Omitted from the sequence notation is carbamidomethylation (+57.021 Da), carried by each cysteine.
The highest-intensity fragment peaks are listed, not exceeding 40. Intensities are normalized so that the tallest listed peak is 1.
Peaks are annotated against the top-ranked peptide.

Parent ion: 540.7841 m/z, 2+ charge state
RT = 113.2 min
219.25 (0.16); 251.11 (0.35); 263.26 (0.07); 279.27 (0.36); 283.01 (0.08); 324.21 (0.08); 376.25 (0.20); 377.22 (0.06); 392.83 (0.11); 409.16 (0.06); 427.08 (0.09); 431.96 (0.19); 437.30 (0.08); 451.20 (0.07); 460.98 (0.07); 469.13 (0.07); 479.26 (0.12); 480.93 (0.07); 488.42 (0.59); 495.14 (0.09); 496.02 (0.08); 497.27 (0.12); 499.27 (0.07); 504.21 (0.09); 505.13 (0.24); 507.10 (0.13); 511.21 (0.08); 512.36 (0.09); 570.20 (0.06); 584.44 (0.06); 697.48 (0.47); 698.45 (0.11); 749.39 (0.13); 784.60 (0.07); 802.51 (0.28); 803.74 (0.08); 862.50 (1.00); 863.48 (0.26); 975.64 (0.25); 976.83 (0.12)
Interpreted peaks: 219.25 (y2), 802.51 (y7), 279.27 (b2), 376.25 (b3), 749.39 (b6), 862.50 (b7), 975.64 (b8), 784.60 (y7-18), 251.11 (a2), 377.22 (b3 isotope), 863.48 (b7 isotope), 976.83 (b8 isotope)
Putative peptide: DYPYPIIIS
Confidence: very high
Close rivals: -
PTMs: none; Formula: C53H77N9O15; Monoisotopic mass: 1079.5539 Da; Error: -0.2 ppm; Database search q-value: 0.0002; Protein: Probable lysophospholipase 3 (plb3, O13857); Organism: Schizosaccharomyces pombe; Neutral mass: 1079.554 Da; Stretches of unproven order: D1-Y2, Y4-I6

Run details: Biological source: Schizosaccharomyces pombe OY26. Experimental condition: strain: oy26; material: whole cell lysate; extract: in-gel digest with AspN. Digestion of the proteins employed Asp-N. Which instrument and fragmentation? LTQ Orbitrap Elite and CID. Expect fragment mass errors of up to 0.5 m/z.